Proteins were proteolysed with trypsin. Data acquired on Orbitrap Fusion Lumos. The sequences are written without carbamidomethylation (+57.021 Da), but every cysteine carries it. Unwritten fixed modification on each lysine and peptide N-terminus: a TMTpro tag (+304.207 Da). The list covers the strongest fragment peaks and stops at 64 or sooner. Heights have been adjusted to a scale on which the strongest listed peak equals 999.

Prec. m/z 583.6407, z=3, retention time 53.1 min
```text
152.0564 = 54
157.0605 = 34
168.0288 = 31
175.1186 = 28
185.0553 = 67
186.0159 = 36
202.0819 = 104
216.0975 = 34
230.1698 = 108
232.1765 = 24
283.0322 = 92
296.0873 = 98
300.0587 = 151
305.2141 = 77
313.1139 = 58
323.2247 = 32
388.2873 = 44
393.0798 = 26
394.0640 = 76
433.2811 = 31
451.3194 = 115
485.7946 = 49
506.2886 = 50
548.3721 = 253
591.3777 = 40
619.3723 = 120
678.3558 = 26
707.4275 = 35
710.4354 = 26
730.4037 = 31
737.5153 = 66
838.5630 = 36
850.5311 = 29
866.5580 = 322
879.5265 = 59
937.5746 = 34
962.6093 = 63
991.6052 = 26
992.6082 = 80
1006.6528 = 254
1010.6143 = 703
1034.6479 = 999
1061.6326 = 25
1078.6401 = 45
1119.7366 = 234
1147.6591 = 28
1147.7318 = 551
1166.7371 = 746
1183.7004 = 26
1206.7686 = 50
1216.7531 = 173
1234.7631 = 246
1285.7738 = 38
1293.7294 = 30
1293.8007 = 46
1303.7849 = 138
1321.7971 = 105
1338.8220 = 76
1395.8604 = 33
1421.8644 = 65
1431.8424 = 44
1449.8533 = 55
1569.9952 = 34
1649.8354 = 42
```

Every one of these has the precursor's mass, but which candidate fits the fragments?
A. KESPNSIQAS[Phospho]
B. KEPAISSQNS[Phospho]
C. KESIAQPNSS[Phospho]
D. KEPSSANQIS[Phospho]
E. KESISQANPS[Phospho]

KEPAISSQNS[Phospho] (B).

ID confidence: 99%
Annotation:
186.0159,y1
202.0819,y2-H3PO4
216.0975,internal SQ
283.0322,y2-NH3
300.0587,y2
305.2141,whole tag
737.5153,b1
838.5630,a2
866.5580,b2
1006.6528,a4
1034.6479,b4
1119.7366,a5
1147.7318,b5
1206.7686,a6
1216.7531,b6-H2O
1234.7631,b6
1293.8007,a7
1303.7849,b7-H2O
1321.7971,b7
1421.8644,a8
1431.8424,b8-H2O
1449.8533,b8